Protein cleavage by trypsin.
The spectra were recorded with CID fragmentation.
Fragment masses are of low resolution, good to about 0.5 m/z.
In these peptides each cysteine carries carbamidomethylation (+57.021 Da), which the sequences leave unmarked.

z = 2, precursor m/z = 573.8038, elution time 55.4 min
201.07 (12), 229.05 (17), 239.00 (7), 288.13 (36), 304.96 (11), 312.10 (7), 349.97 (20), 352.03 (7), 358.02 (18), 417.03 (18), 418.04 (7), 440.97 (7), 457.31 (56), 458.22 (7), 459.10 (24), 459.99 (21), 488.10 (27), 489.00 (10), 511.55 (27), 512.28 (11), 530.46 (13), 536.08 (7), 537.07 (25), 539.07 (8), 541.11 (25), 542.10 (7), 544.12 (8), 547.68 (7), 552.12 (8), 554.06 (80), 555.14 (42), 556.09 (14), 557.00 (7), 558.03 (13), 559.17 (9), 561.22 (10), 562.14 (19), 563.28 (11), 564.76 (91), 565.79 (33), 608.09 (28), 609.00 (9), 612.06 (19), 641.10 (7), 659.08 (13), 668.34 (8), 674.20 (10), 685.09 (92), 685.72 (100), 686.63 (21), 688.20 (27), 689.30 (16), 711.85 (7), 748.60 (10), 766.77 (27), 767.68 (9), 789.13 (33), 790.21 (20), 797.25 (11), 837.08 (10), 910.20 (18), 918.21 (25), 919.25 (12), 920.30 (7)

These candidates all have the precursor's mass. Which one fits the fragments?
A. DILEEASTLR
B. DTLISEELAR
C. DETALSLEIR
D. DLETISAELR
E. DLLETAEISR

Candidate D, DLETISAELR.

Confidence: very high
Fragment annotation: b2 at 229.05; y2 or y5^2 at 288.13; b3 at 358.02; y3 at 417.03; b4-H2O at 440.97; b4 at 459.10; y4 at 488.10; y4 isotope at 489.00; a5 at 544.12; b5-H2O at 554.06; parent-H2O^2 at 564.76; b6-H2O at 641.10; b6 at 659.08; y6 at 688.20; y6 isotope at 689.30; y7 at 789.13; y7 isotope at 790.21; y8 at 918.21; y8 isotope at 919.25